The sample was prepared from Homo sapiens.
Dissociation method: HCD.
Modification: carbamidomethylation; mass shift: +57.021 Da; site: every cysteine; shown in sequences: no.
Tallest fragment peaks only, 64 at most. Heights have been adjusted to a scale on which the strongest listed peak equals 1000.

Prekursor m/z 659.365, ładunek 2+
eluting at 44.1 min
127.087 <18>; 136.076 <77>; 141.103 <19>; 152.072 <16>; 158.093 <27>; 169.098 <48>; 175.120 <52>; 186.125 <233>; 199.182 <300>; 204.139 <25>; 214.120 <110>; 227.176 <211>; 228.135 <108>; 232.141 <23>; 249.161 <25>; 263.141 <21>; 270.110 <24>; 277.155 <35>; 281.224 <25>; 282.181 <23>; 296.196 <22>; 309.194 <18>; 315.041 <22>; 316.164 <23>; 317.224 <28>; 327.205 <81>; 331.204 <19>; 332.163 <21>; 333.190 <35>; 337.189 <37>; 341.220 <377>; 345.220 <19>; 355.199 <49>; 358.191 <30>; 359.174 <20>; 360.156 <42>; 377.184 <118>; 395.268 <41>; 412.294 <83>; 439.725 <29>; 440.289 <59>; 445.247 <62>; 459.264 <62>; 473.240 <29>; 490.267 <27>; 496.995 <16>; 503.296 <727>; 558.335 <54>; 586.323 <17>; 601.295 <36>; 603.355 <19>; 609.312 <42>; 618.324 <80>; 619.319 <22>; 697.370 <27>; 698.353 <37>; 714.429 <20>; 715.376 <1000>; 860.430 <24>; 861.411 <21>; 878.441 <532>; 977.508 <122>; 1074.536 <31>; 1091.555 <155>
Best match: LLNVYPDGLTGR (confidence 0.99)
PTMs: none
Elemental formula: C59H96N16O18
Theoretical neutral mass: 1316.7089 Da
Protein match: TBC1 domain family member 25 (TBC1D25, Q3MII6)
Neutral mass: 1316.715 Da
Order not shown by the fragments: G8-L9
Marked peaks:
136.076,imm Y
158.093,y1-NH3
175.120,y1
186.125,int(NV-CO)
199.182,a2
214.120,int(NV)
227.176,b2
228.135,int(LN)
232.141,y2
263.141,int(VY)
270.110,int(PDG)
316.164,y3-NH3
327.205,int(LNV)
333.190,y3
341.220,b3
358.191,y7++
377.184,int(NVY)
412.294,a4
439.725,y8++
440.289,b4
490.267,int(LNVY)
503.296,y5
586.323,b5-NH3
601.295,y6-NH3
603.355,b5
618.324,y6
697.370,y7-H2O
698.353,y7-NH3
715.376,y7
860.430,y8-H2O
861.411,y8-NH3
878.441,y8
977.508,y9
1074.536,y10-NH3
1091.555,y10